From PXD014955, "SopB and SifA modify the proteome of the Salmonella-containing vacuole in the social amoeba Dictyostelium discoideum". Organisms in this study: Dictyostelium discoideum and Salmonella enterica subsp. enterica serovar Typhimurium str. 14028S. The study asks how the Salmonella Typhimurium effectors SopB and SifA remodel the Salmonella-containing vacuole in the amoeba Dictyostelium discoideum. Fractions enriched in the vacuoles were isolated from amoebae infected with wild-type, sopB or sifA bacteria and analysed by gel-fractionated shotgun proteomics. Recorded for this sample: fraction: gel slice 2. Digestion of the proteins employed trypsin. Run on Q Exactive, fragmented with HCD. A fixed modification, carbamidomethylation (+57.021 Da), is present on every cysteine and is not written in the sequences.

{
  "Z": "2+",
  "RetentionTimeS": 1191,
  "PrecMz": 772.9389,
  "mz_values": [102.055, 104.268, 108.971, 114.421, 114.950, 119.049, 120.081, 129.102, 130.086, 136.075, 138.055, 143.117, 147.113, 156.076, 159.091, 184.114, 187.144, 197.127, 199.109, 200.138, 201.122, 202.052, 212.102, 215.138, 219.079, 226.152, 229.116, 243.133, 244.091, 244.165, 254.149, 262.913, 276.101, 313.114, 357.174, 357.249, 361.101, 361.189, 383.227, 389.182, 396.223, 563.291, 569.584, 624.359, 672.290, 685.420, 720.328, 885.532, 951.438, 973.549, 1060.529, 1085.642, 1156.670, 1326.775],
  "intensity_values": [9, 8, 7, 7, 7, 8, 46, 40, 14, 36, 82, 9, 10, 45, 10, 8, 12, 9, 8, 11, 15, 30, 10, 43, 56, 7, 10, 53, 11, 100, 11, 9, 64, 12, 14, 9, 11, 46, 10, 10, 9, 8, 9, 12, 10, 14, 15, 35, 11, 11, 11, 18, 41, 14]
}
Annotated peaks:
y1 +K 147.113
y2 +P 244.165
y3 +I 357.249
y6 +LQS 685.420
y8 +LS 885.532
y10 +SL 1085.642
y13 +GLA 1326.775
b2 +AM[Oxidation] 219.079
b3 +G 276.101
b4 +L 389.182
b10 973.549
y1-H2O 129.102
y1-NH3 130.086
y2-H2O 226.152
b3-CH4SO 212.102
b5-CH4SO 396.223
a4 361.189
Call: AM[Oxidation]GLASLLSLQSIPK, probability 99%
Formula: C68H121N17O21S | Monoisotopic mass: 1543.8644 Da | Share of listed intensity explained: 41% | Backbone bonds with an ion: 10 of 14 | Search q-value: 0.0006 | From protein: Eukaryotic translation initiation factor 3 subunit A (eif3A, Q86B20) | Protein's organism: Dictyostelium discoideum | Measured neutral mass: 1543.863 Da | Order not fixed by the main ion series: A1-M2, S6-L7, L8-S9, Q11-S12